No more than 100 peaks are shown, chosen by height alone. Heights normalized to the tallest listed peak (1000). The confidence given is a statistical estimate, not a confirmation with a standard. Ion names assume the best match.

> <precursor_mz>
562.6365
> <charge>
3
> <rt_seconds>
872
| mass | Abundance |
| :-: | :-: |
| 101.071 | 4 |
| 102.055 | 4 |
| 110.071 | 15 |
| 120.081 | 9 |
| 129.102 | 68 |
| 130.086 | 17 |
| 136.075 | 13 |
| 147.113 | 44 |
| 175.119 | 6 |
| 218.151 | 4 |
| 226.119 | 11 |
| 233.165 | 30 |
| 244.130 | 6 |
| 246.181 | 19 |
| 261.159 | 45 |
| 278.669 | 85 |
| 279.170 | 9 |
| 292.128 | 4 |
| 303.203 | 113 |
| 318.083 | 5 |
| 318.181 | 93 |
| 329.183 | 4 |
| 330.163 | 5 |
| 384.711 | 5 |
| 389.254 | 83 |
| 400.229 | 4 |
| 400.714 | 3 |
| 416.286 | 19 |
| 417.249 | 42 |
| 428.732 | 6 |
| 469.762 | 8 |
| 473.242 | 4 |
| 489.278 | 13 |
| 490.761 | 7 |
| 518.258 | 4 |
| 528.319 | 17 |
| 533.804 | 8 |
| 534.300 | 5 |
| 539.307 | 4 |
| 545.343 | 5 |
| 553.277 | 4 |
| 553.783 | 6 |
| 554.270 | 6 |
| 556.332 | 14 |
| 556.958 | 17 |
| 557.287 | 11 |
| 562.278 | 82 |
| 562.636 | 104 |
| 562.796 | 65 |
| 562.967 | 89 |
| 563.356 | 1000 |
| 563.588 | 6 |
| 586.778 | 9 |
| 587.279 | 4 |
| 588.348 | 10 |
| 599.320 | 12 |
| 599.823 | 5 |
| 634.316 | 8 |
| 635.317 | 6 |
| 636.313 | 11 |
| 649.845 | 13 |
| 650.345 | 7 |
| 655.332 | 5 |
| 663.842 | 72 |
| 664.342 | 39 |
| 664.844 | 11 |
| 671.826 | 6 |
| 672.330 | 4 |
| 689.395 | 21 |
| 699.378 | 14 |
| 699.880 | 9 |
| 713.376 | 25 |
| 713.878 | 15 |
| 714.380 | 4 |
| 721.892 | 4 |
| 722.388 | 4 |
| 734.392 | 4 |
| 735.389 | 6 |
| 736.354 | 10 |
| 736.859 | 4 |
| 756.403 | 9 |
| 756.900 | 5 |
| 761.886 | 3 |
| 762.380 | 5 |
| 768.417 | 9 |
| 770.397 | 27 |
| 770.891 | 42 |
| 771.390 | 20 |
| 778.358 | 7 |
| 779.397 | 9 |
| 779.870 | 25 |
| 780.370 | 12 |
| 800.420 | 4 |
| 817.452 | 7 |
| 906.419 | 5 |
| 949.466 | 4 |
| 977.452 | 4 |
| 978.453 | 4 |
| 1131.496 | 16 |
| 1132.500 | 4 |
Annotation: y1 = 147.113 | y2 = 261.159 | b8(2+) = 428.732 | b10(2+) = 533.804 | b11(2+) = 599.320 | b12(2+) = 663.842 | b13(2+) = 713.376 | b14(2+) = 770.397 | y1-H2O = 129.102 | y1-NH3 = 130.086 | y2-NH3 = 244.130 | b12-NH3(2+) = 655.332 | b14-NH3(2+) = 761.886 | prec-NH3(3+) = 556.958 | prec(3+) = 562.636 | internal LMEV = 473.242 | imm E = 102.055 | prec(3+) M+1 = 562.967 | b11(2+) M+1 = 599.823 | b12(2+) M+1 = 664.342 | b12(2+) M+2 = 664.844 | b13(2+) M+1 = 713.878 | b13(2+) M+2 = 714.380
Possible identities:
1. RIAAGC[Propionamide]GRPLMEVNK (confidence 65%)
Measured neutral mass: 1684.888 Da

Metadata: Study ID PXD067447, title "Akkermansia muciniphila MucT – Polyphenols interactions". This one is from Akkermansia muciniphila ATCC BAA-835. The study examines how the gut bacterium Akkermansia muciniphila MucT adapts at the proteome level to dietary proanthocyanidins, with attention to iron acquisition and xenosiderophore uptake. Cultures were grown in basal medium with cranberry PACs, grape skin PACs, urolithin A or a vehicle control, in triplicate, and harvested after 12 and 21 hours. Digest: trypsin. Fragmentation: HCD; instrument: Orbitrap Exploris 480.